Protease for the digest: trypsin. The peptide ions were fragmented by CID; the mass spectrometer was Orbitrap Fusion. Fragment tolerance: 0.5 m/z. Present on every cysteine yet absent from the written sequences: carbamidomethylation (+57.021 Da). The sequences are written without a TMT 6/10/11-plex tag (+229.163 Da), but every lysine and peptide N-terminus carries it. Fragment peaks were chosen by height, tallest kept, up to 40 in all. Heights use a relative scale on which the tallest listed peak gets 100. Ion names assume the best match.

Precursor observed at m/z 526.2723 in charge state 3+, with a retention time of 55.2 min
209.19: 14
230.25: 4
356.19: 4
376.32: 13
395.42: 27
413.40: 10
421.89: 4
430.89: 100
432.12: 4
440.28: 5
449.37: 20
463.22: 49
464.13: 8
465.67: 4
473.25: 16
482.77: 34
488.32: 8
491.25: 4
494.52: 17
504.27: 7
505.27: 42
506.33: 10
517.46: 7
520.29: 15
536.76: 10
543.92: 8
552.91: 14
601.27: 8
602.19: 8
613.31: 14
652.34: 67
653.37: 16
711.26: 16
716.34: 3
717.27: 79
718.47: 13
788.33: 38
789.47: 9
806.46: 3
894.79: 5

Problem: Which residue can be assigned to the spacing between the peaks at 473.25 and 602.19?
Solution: With a residue mass of 129.04, glutamate (E) matches the gap of 128.94.

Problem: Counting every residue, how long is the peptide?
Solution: It has 10 residues.

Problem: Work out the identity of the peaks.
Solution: y1 at 376.32 | y2 at 505.27 | y3 at 652.34 | y4(2+) at 395.42 | y5(2+) at 430.89 | y7(2+) at 552.91 | b3 at 473.25 | b4 at 602.19 | b5 at 717.27 | b6 at 788.33 | b7(2+) at 463.22 | b8(2+) at 536.76 | y5-18(2+) at 421.89 | y7-18(2+) at 543.92 | y6(2+) or y2-17 at 488.32 | parent-18(3+) at 520.29 | y2 iso1 at 506.33 | y3 iso1 at 653.37 | b5 iso1 at 718.47

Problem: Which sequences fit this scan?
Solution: GADEDAHFEK
How sure: 99%